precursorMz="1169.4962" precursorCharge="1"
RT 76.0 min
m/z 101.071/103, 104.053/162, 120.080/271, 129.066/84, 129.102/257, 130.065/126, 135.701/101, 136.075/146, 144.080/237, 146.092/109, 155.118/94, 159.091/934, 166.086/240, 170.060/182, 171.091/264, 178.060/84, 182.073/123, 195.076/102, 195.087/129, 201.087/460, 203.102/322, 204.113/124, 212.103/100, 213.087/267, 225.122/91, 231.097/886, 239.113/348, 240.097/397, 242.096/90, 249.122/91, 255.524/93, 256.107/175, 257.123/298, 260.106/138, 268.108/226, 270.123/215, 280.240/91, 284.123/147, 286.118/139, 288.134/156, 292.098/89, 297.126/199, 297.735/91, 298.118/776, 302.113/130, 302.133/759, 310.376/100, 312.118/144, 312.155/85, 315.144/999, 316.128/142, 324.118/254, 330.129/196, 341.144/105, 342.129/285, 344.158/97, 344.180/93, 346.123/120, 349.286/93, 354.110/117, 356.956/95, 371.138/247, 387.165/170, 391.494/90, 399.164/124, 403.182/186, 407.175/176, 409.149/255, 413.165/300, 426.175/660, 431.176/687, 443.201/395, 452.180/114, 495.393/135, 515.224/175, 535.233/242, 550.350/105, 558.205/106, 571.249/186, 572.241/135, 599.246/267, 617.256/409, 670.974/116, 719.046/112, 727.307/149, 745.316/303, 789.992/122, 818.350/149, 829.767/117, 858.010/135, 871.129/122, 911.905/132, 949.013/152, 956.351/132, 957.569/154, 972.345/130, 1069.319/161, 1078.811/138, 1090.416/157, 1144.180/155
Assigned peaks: y1 166.086, y2 297.126, b2 231.097, b3 302.133, b4 431.176, b5 617.256, b6 745.316, y3-H2O 407.175, y4-H2O 535.233, b4-H2O 413.165, b5-H2O 599.246, b6-H2O 727.307, a2 203.102, a4 403.182, internal EAE-H2O 312.118, internal EAE 330.129, internal AEW 387.165, internal WQQ 443.201, internal AEWQ 515.224, internal EWQQ 572.241, imm(Q) 101.071, imm(M) 104.053, imm(F) 120.080, imm(W) 159.091
Best match: TEAEWQQMF (prob. 99%)
Mods: none | Organism: Homo sapiens | Measured neutral mass: 1168.489 Da | Order not shown by the fragments: T1-E2

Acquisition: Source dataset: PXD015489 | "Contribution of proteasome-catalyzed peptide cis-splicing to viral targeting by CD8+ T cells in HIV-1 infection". Sample: Homo sapiens. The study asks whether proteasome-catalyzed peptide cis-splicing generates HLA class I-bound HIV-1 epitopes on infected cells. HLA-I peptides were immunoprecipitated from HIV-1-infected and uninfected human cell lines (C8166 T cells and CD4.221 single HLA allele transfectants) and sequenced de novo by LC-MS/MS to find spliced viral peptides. The sample: strain: C8166; material: T cell line cells; treatment: uninfected; extract: HLA class I-bound peptides (W6/32 immunoprecipitation). Protease digestion: not performed. Mass spectrometer: Orbitrap Fusion Lumos.